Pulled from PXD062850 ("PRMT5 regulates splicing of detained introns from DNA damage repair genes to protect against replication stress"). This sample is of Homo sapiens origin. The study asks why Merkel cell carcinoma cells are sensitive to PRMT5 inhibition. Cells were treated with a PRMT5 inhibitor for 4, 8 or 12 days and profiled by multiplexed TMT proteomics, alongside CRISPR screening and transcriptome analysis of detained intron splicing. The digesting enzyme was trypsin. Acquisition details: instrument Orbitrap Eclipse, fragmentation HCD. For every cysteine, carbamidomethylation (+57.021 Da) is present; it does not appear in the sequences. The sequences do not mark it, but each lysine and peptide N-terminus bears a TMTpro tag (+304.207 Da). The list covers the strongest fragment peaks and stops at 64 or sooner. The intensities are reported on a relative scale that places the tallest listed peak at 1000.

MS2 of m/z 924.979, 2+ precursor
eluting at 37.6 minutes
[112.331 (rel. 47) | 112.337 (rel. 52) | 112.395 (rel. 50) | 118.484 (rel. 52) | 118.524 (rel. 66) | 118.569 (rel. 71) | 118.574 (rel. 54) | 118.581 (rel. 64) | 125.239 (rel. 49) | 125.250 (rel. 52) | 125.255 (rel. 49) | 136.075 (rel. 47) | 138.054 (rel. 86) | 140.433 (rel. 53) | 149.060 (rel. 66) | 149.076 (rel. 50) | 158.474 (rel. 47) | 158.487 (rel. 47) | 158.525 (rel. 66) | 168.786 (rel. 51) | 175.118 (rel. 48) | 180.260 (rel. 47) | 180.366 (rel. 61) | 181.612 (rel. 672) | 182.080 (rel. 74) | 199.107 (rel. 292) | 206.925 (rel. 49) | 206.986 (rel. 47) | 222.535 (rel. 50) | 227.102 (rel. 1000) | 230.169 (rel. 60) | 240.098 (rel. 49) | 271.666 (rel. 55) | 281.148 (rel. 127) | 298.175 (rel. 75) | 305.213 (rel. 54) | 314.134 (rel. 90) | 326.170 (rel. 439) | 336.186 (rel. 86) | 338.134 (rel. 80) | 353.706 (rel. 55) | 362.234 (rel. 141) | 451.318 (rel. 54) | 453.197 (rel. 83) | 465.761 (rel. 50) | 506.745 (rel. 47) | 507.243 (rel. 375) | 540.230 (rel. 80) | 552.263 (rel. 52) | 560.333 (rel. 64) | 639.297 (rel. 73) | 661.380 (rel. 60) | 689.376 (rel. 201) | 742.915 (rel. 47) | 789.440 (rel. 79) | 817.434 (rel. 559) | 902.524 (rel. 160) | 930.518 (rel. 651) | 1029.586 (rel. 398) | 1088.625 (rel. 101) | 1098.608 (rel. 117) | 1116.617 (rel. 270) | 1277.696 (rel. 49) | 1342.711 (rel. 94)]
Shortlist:
1. GPTEQLVSPEPEVY [almost certain]
Modified residues: only the fixed ones | Chemical formula: C77[13C]7H130N16[15N]2O28 | Calculated monoisotopic mass: 1847.9477 Da | Cleavages seen: 10 of 13 | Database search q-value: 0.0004 | Protein's organism: Homo sapiens | Neutral mass: 1847.943 Da | Cleavage: one end was not made by the enzyme
Peak labels: 136.075 Imm-Y, 182.080 y1, 281.148 y2, 305.213 intact tag, 314.134 SPE internal, 326.170 PEV internal, 362.234 b1, 453.197 PEPE internal, 507.243 y4, 552.263 PEPEV internal, 560.333 b3, 661.380 a4, 689.376 b4, 789.440 a5, 817.434 b5, 902.524 a6, 930.518 b6, 1029.586 b7, 1088.625 a8, 1098.608 b8-H2O, 1116.617 b8, 1342.711 b10